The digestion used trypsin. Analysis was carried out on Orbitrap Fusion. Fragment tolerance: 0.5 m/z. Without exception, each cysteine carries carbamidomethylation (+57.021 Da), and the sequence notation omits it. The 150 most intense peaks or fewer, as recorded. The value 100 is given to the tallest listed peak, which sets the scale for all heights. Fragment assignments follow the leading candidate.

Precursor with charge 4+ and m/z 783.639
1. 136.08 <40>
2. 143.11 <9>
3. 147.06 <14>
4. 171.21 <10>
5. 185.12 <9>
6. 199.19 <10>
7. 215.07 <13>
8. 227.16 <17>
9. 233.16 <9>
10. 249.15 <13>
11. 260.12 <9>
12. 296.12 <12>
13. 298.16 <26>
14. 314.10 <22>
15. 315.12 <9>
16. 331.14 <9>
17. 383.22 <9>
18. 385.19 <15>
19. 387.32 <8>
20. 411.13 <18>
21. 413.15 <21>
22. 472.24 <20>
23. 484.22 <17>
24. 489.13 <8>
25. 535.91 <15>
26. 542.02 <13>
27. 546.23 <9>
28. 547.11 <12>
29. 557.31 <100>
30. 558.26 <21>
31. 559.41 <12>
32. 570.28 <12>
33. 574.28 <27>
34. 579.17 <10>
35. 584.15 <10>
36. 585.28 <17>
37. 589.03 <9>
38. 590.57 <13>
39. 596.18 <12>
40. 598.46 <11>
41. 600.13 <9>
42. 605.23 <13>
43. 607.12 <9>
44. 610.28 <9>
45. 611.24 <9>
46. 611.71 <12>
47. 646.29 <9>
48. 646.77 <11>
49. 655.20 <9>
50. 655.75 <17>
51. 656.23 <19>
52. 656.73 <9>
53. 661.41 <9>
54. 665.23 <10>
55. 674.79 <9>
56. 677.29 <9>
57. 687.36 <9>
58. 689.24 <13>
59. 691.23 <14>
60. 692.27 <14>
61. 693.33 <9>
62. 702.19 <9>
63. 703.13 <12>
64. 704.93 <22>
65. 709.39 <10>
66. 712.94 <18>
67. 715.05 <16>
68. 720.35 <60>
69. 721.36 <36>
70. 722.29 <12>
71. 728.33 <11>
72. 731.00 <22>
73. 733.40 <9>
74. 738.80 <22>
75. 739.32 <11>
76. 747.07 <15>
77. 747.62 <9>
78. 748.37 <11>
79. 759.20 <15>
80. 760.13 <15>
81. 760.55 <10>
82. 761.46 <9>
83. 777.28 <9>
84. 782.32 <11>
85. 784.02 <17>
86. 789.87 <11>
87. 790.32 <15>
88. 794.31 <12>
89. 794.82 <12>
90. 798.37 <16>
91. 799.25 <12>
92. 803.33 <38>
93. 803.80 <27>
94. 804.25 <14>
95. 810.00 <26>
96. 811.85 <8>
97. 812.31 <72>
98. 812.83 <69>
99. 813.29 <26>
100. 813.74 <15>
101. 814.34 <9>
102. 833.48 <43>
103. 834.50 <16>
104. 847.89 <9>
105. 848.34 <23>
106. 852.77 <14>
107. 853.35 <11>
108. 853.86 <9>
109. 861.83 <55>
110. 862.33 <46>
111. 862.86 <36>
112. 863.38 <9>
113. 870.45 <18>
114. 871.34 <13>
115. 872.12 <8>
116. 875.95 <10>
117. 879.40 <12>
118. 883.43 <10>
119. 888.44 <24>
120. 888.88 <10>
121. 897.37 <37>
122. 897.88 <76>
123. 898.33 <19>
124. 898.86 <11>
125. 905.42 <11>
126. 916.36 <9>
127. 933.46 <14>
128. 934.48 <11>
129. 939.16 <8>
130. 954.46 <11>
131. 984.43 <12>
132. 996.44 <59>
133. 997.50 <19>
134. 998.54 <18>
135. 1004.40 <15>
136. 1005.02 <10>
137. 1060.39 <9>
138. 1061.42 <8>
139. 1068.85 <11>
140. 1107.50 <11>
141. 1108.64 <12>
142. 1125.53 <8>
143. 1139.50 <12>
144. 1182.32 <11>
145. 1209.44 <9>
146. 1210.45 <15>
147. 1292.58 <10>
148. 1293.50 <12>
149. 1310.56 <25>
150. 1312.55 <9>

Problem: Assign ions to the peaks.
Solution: y1 (147.06), y2 (260.12), y3 (331.14), y5 (557.31), y6 (720.35), y7 (833.48), y8 (996.44), b6 (728.33), b11 (1209.44), b12 (1310.56), b15²⁺ (812.31), b16²⁺ (861.83), b17²⁺ (897.88), y9-NH3 (1107.50), b9-NH3 (984.43), b12-H2O (1292.58), b12-NH3 (1293.50), b15-H2O²⁺ (803.33), Imm-Y (136.08), y5+i (558.26), y6+i (721.36), y7+i (834.50)

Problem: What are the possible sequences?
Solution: ELYGHQEGSHATPSEVALTQYIYPEAIK - 99%

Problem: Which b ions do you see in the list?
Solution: b6, b11, b12, b15, b16 and b17.